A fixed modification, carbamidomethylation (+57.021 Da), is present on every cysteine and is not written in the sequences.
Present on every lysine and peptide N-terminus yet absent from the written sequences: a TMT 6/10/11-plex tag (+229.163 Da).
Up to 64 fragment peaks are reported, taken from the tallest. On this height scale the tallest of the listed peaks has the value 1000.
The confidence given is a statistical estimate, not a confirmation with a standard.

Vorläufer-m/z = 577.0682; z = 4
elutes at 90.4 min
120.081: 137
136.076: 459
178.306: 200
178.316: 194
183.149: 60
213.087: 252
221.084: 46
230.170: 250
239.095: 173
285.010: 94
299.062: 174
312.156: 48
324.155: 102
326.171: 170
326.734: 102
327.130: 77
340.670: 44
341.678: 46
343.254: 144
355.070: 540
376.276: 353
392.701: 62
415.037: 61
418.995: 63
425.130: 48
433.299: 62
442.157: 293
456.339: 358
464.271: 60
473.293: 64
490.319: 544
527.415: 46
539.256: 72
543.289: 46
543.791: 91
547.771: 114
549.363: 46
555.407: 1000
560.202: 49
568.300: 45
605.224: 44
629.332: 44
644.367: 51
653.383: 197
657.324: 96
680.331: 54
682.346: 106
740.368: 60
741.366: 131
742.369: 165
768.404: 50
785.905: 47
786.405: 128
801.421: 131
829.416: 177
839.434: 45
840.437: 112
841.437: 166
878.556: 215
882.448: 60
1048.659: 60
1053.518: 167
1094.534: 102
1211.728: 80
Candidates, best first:
* IIVPPELGYPDNDYNK, probability 0.99
Mods: only the fixed ones
Theoretical neutral mass: 2304.2407 Da
Precursor mass error: +1.3 ppm
Intensity explained: 54%
Cleavages seen: 11 of 15
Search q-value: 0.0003
Residues the ladder does not order: P4-E6, L7-G8, P10-D11
What each peak is:
immonium Y: 136.076
int(PD): 213.087
intact tag: 230.170
int(PPE): 324.155
int(PDN): 327.130
b1: 343.254
y1: 376.276
int(PDND): 442.157
b2: 456.339
y2-NH3: 473.293
y2: 490.319
a3: 527.415
y7-NH3++: 539.256
y7++: 547.771
b3: 555.407
int(PDNDY): 605.224
y3: 653.383
int(PPELGY): 657.324
y4: 768.404
b6: 878.556
y5: 882.448
b8: 1048.659
y7: 1094.534
b9: 1211.728

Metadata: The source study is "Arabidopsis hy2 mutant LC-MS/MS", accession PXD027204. The origin of the sample is Arabidopsis thaliana. Conditions of this sample: strain: Col-4; material: seedlings; genotype: wild type; medium: half-strength Murashige and Skoog, 1% sucrose, agar; fraction: 5. Protein digestion was performed with trypsin. Mass spectrometer: Orbitrap Fusion Lumos. Fragmentation method: HCD.